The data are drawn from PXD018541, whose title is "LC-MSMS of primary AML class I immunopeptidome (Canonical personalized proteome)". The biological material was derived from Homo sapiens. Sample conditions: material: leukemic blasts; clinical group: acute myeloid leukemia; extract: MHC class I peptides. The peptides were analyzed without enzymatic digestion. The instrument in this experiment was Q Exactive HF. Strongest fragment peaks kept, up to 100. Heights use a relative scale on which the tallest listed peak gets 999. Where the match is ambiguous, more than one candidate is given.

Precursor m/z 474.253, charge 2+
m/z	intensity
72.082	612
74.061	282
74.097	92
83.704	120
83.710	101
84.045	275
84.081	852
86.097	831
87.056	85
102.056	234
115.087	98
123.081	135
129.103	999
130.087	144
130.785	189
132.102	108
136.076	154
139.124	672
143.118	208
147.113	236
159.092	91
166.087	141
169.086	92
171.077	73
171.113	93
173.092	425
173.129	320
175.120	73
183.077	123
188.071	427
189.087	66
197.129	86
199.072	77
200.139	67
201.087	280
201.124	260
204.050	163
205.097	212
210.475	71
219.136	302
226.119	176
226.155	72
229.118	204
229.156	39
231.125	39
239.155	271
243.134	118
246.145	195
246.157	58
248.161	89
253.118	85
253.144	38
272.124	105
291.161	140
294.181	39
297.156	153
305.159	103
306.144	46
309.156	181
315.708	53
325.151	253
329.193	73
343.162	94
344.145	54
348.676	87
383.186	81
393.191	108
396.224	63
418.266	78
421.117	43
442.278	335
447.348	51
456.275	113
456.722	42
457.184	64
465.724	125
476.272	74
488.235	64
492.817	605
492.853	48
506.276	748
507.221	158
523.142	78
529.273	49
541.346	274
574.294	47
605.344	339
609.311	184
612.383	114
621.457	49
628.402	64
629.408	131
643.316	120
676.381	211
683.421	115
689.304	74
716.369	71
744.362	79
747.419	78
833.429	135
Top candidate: EAAAVLM(ox)AR (0.99)
Modifications: oxidation on M7 | Molecular formula: C39H70N12O13S | Calculated mass: 946.4906 Da | Share of listed intensity explained: 33% | Protein match: Protein transport protein Sec23B (SEC23B, Q15437) | Residues the ladder does not order: E1-A2
Assigned peaks: 86.097 [immonium L/I], 506.276 [y4], 72.082 [immonium V], 173.092 [a2], 605.344 [y5], 442.278 [y4-CH4SO], 201.087 [b2], 84.045 [immonium E-H2O], 541.346 [y5-CH4SO], 325.151 [b4-H2O], 102.056 [a1], 676.381 [y6], 183.077 [b2-H2O], 683.421 [y7-CH4SO], 612.383 [y6-CH4SO], 393.191 [y3], 272.124 [b3], 343.162 [b4], 747.419 [y7], 175.120 [y1], 329.193 [y3-CH4SO], 246.157 [y2]